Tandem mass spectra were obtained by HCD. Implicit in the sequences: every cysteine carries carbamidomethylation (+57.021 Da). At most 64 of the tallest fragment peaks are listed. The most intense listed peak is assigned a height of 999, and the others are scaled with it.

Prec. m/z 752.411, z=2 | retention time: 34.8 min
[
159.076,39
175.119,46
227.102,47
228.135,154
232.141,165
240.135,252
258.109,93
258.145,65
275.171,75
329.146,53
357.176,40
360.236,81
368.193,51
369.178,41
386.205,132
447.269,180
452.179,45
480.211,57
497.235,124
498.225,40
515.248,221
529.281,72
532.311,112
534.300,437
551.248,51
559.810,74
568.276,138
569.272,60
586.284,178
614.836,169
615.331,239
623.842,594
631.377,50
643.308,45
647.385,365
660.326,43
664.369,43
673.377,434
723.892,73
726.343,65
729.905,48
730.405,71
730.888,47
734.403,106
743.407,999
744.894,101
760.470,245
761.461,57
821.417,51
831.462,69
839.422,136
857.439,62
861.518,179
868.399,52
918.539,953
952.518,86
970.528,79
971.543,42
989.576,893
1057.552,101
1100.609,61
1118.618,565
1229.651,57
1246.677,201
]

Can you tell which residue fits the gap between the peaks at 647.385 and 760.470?
Delta = 113.085; match: leucine or isoleucine (L/I) (residue mass 113.084).

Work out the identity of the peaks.
159.076 b(2) | 228.135 int(VQ) | 240.135 b(3)-H2O | 258.109 int(QE) | 258.145 b(3) | 329.146 int(QEA) | 368.193 b(4)-H2O | 369.178 b(4)-NH3 | 386.205 b(4) | 497.235 b(5)-H2O | 498.225 b(5)-NH3 | 515.248 b(5) | 534.300 y(5) | 559.810 y(11)²⁺ | 568.276 b(6)-H2O | 569.272 b(6)-NH3 | 586.284 b(6) | 614.836 y(12)-H2O²⁺ | 615.331 y(12)-NH3²⁺ | 623.842 y(12)²⁺ | 643.308 b(7) | 647.385 y(6) | 664.369 y(13)-H2O²⁺ | 673.377 y(13)²⁺ | 723.892 y(14)²⁺ | 726.343 b(8)-H2O | 743.407 p-H2O²⁺ | 760.470 y(7) | 839.422 b(9)-H2O | 857.439 b(9) | 861.518 y(8) | 918.539 y(9) | 952.518 b(10)-H2O | 970.528 b(10) | 971.543 y(10)-H2O | 989.576 y(10) | 1057.552 b(11) | 1100.609 y(11)-H2O | 1118.618 y(11) | 1229.651 y(12)-NH3 | 1246.677 y(12)

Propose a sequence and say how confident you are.
GTVQEAGTLLSSKNV
Confidence in the match: 0.90

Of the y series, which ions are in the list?
y5, y6, y7, y8, y9, y10, y11, y12, y13 and y14.

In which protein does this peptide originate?
Ankyrin repeat and MYND domain-containing protein 2 (ANKMY2, Q8IV38), residues 23 to 37.